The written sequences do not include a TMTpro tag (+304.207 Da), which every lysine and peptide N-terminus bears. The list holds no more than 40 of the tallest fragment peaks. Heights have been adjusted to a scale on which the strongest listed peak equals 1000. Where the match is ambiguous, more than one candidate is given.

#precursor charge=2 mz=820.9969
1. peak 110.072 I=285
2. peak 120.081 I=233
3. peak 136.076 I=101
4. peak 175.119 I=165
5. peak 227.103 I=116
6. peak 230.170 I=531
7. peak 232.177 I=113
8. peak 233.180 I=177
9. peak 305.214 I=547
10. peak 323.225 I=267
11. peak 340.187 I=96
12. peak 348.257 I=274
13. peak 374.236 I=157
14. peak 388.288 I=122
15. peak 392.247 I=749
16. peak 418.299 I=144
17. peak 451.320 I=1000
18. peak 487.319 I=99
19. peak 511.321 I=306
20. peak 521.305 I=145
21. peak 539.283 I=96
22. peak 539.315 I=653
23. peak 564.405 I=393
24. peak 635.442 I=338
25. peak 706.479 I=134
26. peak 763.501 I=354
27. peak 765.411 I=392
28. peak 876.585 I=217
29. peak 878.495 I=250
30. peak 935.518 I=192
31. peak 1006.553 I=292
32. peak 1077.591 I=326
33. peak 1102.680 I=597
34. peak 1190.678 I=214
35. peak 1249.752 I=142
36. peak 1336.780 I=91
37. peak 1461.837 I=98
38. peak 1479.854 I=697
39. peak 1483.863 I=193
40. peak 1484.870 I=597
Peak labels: 451.320: y1 +K | 564.405: y2 +L | 635.442: y3 +A | 706.479: y4 +A | 763.501: y5 +G | 876.585: y6 +L | 1102.680: y8 +PE | 1249.752: y9 +F | 392.247: b1 +S | 539.315: b2 +F | 765.411: b4 +PE | 878.495: b5 +L | 935.518: b6 +G | 1006.553: b7 +A | 1077.591: b8 +A | 1190.678: b9 +L | 521.305: b2-18 | 511.321: a2 | 227.103: PE internal | 340.187: PEL internal | 539.283: PELGAA internal | 120.081: imm. F | 305.214: tag ion
Peptide call: SFPELGAALK
Probability correct: 99%
Molecular formula: C64[13C]14H127N13[15N]4O20; Monoisotopic mass: 1639.9794 Da; Bonds covered: 8 of 9; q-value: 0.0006; Species: Homo sapiens; Measured neutral mass: 1639.979 Da

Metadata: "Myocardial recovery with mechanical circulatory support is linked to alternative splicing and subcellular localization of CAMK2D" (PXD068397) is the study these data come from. The sample was prepared from Homo sapiens. Proteins were proteolysed with trypsin. Mass spectrometer used: Q Exactive HF-X. Fragment peaks have been charge-reduced to 1+ wherever their charge could be determined.